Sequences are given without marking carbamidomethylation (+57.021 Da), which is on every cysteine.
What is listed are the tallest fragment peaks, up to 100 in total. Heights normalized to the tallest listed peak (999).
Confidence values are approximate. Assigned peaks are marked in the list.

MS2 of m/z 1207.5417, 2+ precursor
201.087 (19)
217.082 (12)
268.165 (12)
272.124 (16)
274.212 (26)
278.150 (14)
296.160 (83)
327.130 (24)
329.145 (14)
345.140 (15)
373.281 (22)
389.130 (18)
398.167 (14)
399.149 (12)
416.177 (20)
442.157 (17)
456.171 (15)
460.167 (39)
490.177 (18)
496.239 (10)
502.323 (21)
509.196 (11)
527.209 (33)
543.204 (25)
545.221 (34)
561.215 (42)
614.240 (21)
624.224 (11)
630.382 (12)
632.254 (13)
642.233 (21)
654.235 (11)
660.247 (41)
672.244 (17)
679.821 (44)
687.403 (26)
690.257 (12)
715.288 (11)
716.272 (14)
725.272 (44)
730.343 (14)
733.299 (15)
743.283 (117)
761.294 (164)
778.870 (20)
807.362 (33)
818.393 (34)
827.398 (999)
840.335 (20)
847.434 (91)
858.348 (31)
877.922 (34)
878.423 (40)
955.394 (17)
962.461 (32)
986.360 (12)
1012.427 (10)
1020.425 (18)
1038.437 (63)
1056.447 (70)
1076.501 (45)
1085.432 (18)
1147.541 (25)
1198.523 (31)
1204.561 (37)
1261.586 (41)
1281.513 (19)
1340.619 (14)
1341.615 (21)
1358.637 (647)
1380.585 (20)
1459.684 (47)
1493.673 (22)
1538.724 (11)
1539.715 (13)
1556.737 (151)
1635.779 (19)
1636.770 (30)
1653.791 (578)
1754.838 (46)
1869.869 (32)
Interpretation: unassigned

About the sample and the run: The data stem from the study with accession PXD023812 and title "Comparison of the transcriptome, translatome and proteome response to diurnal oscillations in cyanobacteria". The biological source of the sample is Synechocystis sp. PCC 6803 substr. GT-I. Recorded for this sample: strain: PCC 6803 substrain GT-I; material: cells; medium: BG-11; setting: turbidostat photobioreactor, artificial day-night light regime, 7% CO2. The protein sample was treated with trypsin for digestion. MS/MS on Q Exactive HF, fragmentation by HCD.